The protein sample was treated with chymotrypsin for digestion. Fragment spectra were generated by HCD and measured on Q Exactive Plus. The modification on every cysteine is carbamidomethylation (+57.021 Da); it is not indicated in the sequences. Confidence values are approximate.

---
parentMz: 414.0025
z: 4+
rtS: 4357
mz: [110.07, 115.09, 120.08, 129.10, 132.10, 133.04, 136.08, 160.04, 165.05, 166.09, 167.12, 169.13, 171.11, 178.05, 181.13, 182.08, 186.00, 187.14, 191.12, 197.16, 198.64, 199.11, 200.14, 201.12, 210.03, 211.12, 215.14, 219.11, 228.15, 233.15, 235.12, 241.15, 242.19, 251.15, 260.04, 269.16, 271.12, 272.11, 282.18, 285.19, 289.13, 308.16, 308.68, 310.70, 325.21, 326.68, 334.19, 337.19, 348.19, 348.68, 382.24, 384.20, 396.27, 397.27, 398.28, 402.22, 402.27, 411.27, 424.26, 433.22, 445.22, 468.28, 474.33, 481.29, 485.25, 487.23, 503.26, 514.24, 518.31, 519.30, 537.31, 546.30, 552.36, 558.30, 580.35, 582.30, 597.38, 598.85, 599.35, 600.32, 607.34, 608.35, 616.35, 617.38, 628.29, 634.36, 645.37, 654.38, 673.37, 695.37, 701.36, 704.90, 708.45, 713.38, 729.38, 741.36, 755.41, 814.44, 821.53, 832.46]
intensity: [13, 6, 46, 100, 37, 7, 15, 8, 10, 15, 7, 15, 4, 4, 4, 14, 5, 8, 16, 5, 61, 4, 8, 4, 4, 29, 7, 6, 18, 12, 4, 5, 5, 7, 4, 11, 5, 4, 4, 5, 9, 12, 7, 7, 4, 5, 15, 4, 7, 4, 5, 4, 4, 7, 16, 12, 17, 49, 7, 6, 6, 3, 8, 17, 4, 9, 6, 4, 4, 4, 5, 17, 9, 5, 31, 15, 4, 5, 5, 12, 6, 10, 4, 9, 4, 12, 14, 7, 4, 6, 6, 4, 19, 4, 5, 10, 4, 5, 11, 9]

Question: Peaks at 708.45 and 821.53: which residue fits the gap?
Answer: Between the peaks lies a gap of 113.08, matching leucine or isoleucine (L/I), for which the residue mass is 113.08.

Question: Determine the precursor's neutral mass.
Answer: It comes to 1651.981 Da, via (m/z − 1.00728) × 4.

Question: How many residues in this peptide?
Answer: The peptide has 15 residues.

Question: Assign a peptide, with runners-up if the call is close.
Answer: ARPVGVKIPTCKITL
Match confidence: very strong

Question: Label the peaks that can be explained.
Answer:
ion	m/z
y1	132.10
imm. C(cam)	133.04
b2-NH3	211.12
y2-H2O	215.14
b2	228.15
y2	233.15
b5²⁺	241.15
internal GVK	285.19
y5-H2O²⁺	308.68
a4	396.27
internal GVKI	398.28
internal CKI	402.22
b8-H2O²⁺	402.27
b8²⁺	411.27
b4	424.26
y4	474.33
b5	481.29
internal PTCK	487.23
internal TCKI	503.26
y9²⁺	537.31
a6	552.36
b6	580.35
internal PTCKI	600.32
y5-H2O	616.35
y5	634.36
b12-H2O²⁺	645.37
b12²⁺	654.38
internal PTCKIT	701.36
b7	708.45
y7-H2O	814.44
b8	821.53
y7	832.46